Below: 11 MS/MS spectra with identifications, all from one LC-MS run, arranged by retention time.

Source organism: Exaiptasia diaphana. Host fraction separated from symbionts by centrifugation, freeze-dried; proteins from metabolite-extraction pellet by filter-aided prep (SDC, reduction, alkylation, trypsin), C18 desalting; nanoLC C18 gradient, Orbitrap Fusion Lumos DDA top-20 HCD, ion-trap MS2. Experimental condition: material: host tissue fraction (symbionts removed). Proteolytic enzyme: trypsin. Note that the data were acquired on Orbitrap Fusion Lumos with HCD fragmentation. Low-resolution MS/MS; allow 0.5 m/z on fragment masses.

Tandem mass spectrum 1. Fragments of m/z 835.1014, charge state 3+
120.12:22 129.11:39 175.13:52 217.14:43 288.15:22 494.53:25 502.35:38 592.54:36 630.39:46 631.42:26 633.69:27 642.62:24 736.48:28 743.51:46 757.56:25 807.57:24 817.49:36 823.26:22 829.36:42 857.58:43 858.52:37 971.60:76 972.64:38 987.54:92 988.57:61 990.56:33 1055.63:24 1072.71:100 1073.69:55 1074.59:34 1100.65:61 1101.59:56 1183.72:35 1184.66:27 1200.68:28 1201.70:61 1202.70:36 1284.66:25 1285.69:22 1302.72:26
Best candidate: SEAVDRVTELTTQTNNLQQAKR picked at isotope +1, 99%
Modifications: none
Chemical formula: C102H176N34O39
Monoisotopic mass: 2501.2834 Da
Observed mass: 2502.282 Da (M+1 peak)
Residues whose order the peaks leave open: S1-E2, V4-T8, L10-T11, Q19-K21
Fragment ions:
ion	m/z
y1	175.13
y4	502.35
y5	630.39
y6	743.51
y7	857.58
y8	971.60
y9	1072.71
y10	1200.68
y14++	823.26
b2	217.14
b3	288.15
b9	987.54
b9++	494.53
b11	1201.70
b12	1302.72
y9-NH3	1055.63
b11-H2O++	592.54
b12-H2O	1284.66
b14-H2O++ or b7	757.56
b10 or b20++	1100.65
y10-NH3 or b11-H2O	1183.72
y8 13C	972.64
b9 13C	988.57
y9 13C	1073.69
b11 13C	1202.70
b12-H2O 13C	1285.69

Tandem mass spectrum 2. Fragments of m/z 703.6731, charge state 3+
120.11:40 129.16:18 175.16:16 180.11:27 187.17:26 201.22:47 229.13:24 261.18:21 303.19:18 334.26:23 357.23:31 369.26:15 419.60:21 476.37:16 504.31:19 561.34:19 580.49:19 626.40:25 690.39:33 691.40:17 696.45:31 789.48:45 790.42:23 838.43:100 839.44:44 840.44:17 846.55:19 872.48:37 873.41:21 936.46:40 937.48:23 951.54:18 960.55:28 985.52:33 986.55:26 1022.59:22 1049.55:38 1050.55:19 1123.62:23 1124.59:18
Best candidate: LM[+15.9949]NEPVDGITALPDEHNAR picked at isotope +1, 99%
Modifications: oxidation on M2
Chemical formula: C88H142N26O32S
Monoisotopic mass: 2107.0004 Da
Species: Exaiptasia diaphana
Observed mass: 2107.997 Da (M+1 peak)
Residues whose order the peaks leave open: L1-M2, N3-E4, P5-G8, P13-D14, E15-A18
Fragment ions:
ion	m/z
y1	175.16
y5	626.40
y7	838.43
y8	951.54
y9	1022.59
y10	1123.62
b2	261.18
b4	504.31
b8	872.48
b9	985.52
y2-NH3	229.13
b3-H2O	357.23
y8++ or a4	476.37
y7 13C	839.44
b8 13C	873.41
y10 13C	1124.59

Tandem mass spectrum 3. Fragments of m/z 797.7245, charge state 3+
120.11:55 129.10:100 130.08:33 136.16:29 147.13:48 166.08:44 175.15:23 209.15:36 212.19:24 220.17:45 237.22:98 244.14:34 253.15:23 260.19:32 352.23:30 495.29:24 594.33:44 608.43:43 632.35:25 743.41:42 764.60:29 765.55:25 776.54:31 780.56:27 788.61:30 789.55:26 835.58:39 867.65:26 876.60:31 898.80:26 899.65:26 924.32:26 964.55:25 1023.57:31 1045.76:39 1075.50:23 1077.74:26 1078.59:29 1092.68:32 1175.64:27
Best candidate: VHDQNPNAFKM[+15.9949]QENISNFLK picked at isotope +1, 99%
Modifications: oxidation on M11
Chemical formula: C104H160N30O33S
Monoisotopic mass: 2389.1485 Da
Observed mass: 2390.152 Da (M+1 peak)
Residues whose order the peaks leave open: Q4-N5, P6-A8, K10-M11, N14-I15, S16-F18
Fragment ions:
ion	m/z
y1	147.13
y2	260.19
y5	608.43
y7	835.58
y8	964.55
y9	1092.68
y15++	898.80
y18++	1077.74
y19+++	764.60
b2	237.22
b3	352.23
b5	594.33
b8	876.60
b9	1023.57
y1-H2O	129.10
a2	209.15
Imm-F	120.11

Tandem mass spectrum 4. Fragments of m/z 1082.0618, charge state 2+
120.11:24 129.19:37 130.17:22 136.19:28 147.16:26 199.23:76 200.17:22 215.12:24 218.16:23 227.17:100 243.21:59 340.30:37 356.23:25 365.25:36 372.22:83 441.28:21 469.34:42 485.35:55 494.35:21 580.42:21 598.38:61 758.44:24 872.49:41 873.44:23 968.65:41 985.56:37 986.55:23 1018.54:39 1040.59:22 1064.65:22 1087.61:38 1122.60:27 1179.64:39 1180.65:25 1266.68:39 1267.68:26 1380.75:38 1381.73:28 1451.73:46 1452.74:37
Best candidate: LILEEIANSGHLNTYEFAK picked at isotope +1, 99%
Modifications: none
Chemical formula: C98H152N24O31
Monoisotopic mass: 2161.1055 Da
Observed mass: 2162.109 Da (M+1 peak)
Residues whose order the peaks leave open: T14-Y15
Fragment ions:
ion	m/z
y1	147.16
y2	218.16
y3	365.25
y4	494.35
y6	758.44
y7	872.49
y8	985.56
y9	1122.60
y10	1179.64
y11	1266.68
y12	1380.75
y13	1451.73
y17++	968.65
b2	227.17
b3	340.30
b4	469.34
b5	598.38
b10	1040.59
y1-H2O	129.19
b5-H2O	580.42
a2	199.23
a4	441.28
Imm-F	120.11
Imm-Y	136.19
y7 13C	873.44
y8 13C	986.55
y10 13C	1180.65
y11 13C	1267.68
y12 13C	1381.73
y13 13C	1452.74

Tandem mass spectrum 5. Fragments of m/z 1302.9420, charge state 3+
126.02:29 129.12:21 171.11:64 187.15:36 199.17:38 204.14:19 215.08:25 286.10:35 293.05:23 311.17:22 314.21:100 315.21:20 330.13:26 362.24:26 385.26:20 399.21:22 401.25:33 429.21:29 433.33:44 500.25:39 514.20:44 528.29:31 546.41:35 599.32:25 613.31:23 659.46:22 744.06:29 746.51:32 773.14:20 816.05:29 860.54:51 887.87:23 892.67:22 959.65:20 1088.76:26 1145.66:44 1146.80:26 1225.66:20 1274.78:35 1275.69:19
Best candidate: VVDVDALENQFEDEQGEDVGSSGPDEGEVNSLLASKK picked at isotope +1, 90%
Modifications: none
Chemical formula: C163H257N43O68
Monoisotopic mass: 3904.7974 Da
Species: Exaiptasia diaphana
Observed mass: 3905.804 Da (M+1 peak)
Residues whose order the peaks leave open: V4-D5, L7-V19, G20-S21, S22-G23, P24-D25, S35-K37
Fragment ions:
ion	m/z
y3	362.24
y4	433.33
y5	546.41
y6	659.46
y7	746.51
y8	860.54
y9	959.65
y10	1088.76
y11	1145.66
y12	1274.78
y14++	744.06
y16++	816.05
y18++	887.87
b2	199.17
b3	314.21
b5	528.29
b6	599.32
y1-H2O	129.12
a2	171.11
a3	286.10
a4	385.26
a5	500.25
y11 13C	1146.80
y12 13C	1275.69

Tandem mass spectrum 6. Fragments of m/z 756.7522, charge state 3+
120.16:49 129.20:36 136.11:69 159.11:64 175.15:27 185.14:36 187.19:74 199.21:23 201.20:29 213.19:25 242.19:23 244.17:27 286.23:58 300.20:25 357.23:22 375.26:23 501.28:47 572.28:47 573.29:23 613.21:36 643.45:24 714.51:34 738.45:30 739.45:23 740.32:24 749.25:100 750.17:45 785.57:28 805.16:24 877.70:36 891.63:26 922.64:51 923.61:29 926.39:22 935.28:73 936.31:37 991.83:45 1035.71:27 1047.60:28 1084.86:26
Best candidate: SVVLDGAEPNSYIHALLIISR picked at isotope +1, 99%
Modifications: none
Chemical formula: C102H167N27O31
Monoisotopic mass: 2266.2321 Da
Species: Exaiptasia diaphana
Observed mass: 2267.235 Da (M+1 peak)
Residues whose order the peaks leave open: S1-V2, G6-E8, P9-N10, S11-Y12, I19-S20
Fragment ions:
ion	m/z
y1	175.15
y3	375.26
y6	714.51
y7	785.57
y8	922.64
y9	1035.71
y11++	643.45
y13++	749.25
y16++	877.70
y17++	935.28
y18++	991.83
b2	187.19
b3	286.23
y2-H2O	244.17
y3-H2O	357.23
a2	159.11
Imm-Y	136.11
y8 13C	923.61

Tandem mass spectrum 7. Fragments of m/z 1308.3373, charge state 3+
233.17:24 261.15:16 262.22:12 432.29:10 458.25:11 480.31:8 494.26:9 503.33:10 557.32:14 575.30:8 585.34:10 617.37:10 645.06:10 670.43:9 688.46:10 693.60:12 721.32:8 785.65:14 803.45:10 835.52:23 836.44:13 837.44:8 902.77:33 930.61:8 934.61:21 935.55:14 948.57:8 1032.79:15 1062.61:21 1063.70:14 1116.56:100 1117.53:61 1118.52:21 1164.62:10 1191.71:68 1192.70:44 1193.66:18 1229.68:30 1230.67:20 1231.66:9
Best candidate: GSEVLVLHVQEPPIATSTPYPYGGTVLPSEWNAAVDK picked at isotope +1, 90%
Modifications: none
Chemical formula: C179H273N43O56
Monoisotopic mass: 3920.9836 Da
Species: Exaiptasia diaphana
Observed mass: 3921.990 Da (M+1 peak)
Residues whose order the peaks leave open: G1-V6, L7-H8, I14-A15, T16-T18, P19-Y20, P21-V26, P28-E30, A34-V35, D36-K37
Fragment ions:
ion	m/z
y2	262.22
y4	432.29
y5	503.33
y6	617.37
y7	803.45
y10	1116.56
y11	1229.68
y17++	902.77
y19++	1032.79
b6	585.34
b8	835.52
b9	934.61
b10	1062.61
b11	1191.71
b12++	645.06
b13++	693.60
b15++	785.65
a7	670.43
b8 13C	836.44
b9 13C	935.55
b10 13C	1063.70
y10 13C	1117.53
b11 13C	1192.70
y11 13C	1230.67

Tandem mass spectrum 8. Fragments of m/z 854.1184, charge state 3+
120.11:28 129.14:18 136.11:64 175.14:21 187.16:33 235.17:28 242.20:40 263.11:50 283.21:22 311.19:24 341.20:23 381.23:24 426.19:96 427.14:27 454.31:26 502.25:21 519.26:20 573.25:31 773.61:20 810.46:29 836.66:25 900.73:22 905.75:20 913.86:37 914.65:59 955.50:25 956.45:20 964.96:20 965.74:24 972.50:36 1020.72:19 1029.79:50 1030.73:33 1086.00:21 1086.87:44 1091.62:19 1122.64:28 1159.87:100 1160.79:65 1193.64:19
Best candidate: IQFLEEQLKEILAQAEDTERR picked at isotope +1, 90%
Modifications: none
Chemical formula: C111H183N31O38
Monoisotopic mass: 2558.3340 Da
Species: Exaiptasia diaphana
Observed mass: 2559.333 Da (M+1 peak)
Residues whose order the peaks leave open: I1-Q2, L8-R20
Fragment ions:
ion	m/z
y1	175.14
y14++	836.66
y15++	900.73
y16++	964.96
y17++	1029.79
y18++	1086.00
y19++	1159.87
y19+++	773.61
b2	242.20
b4	502.25
y17-H2O++	1020.72
Imm-F	120.11

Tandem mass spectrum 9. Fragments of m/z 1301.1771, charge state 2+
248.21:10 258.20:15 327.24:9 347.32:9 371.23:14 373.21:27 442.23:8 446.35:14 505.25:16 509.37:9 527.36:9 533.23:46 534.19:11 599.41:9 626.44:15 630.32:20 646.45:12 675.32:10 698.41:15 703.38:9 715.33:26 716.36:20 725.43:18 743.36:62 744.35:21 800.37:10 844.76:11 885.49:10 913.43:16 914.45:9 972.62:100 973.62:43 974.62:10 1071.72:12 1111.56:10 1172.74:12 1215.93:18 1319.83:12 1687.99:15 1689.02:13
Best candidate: GIPC[+57.0215]DC[+57.0215]PIPTGLFTVPTQSIVVTK picked at isotope +1, 99%
Modifications: carbamidomethylation on C4 and carbamidomethylation on C6
Chemical formula: C116H190N28O35S2
Monoisotopic mass: 2599.3390 Da
Species: Exaiptasia diaphana
Observed mass: 2600.340 Da (M+1 peak)
Residues whose order the peaks leave open: G1-I2, P3-C6, P9-T10, G11-L12, P16-Q18, S19-I20, T23-K24
Fragment ions:
ion	m/z
y2	248.21
y3	347.32
y4	446.35
y6	646.45
y9	972.62
y10	1071.72
y11	1172.74
y12	1319.83
y16	1687.99
y16++	844.76
y22++	1215.93
b6	703.38
b7	800.37
b8	913.43
b10	1111.56
a6	675.32
a8	885.49
b8 13C	914.45
y9 13C	973.62
y16 13C	1689.02

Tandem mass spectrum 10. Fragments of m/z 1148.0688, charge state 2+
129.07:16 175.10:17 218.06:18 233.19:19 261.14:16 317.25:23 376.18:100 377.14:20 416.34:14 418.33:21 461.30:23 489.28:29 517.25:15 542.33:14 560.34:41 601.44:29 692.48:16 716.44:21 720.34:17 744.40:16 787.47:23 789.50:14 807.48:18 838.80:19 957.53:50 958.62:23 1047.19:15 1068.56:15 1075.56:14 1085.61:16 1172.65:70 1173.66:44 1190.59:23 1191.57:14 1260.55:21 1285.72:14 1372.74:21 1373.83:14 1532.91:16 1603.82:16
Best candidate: TTPYDIAC[+57.0215]SISQGLADNAVVAK picked at isotope +1, 99%
Modifications: carbamidomethylation on C8
Chemical formula: C98H160N26O35S
Monoisotopic mass: 2293.1260 Da
Species: Exaiptasia diaphana
Observed mass: 2294.123 Da (M+1 peak)
Residues whose order the peaks leave open: T1-I6, G13-L14, N17-A18, A21-K22
Fragment ions:
ion	m/z
y2	218.06
y3	317.25
y4	416.34
y6	601.44
y7	716.44
y8	787.47
y10	957.53
y11	1085.61
y12	1172.65
y13	1285.72
y14	1372.74
y15	1532.91
y16	1603.82
y1-H2O	129.07
y11-NH3	1068.56
b5-H2O	560.34
b7-H2O	744.40
a2	175.10
y10 13C	958.62
y12 13C	1173.66
y14 13C	1373.83

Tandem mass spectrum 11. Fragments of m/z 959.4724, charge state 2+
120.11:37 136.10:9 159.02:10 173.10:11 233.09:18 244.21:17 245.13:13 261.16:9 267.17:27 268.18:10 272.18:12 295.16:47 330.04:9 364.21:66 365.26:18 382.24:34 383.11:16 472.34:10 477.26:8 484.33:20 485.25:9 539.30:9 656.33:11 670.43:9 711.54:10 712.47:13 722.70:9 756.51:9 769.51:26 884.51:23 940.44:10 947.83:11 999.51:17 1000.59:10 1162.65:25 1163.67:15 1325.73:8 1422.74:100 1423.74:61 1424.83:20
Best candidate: FFSIPYYDDLGDLVPR picked at isotope +1, 99%
Modifications: none
Chemical formula: C92H129N19O26
Monoisotopic mass: 1915.9356 Da
Species: Exaiptasia diaphana
Observed mass: 1916.930 Da (M+1 peak)
Residues whose order the peaks leave open: G11-D12, L13-V14, P15-R16
Fragment ions:
ion	m/z
y2	272.18
y4	484.33
y6	656.33
y7	769.51
y8	884.51
y9	999.51
y10	1162.65
y11	1325.73
y12	1422.74
b2	295.16
b3	382.24
b3-H2O	364.21
b4-H2O	477.26
a2	267.17
Imm-Y	136.10
b3-H2O 13C	365.26
y9 13C	1000.59
y10 13C	1163.67
y12 13C	1423.74